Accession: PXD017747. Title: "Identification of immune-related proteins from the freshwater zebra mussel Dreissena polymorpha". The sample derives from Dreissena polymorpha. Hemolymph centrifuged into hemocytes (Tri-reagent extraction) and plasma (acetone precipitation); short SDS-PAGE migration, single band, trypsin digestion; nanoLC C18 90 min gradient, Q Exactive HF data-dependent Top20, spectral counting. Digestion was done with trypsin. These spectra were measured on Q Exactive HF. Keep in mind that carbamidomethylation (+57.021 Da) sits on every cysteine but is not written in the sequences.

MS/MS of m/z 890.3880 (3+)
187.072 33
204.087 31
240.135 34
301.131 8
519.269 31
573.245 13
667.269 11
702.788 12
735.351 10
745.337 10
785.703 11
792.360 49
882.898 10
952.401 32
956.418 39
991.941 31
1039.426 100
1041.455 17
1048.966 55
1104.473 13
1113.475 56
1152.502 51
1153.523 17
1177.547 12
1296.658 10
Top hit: DAEKENAFYQDALLSCGSEACLR and a sodium ion in place of a proton (+21.982 Da), position not fixed by the fragments, 90%
From protein: Vitellogenin domain-containing protein (DPMN_192633, A0A9D4BFA6)
Residues: 386-408
Observed mass: 2668.142 Da
Marked peaks:
187.072: b(2)
519.269: y(4)
573.245: b(5)
667.269: b(11)^2+
702.788: b(12)^2+
735.351: y(6)
792.360: y(7)
882.898: y(15)^2+
952.401: y(8)
956.418: y(16)^2+
991.941: y(17)^2+
1039.426: y(9)
1048.966: y(18)^2+
1104.473: y(19)-H2O^2+
1113.475: y(19)^2+
1152.502: y(10)
1177.547: y(20)^2+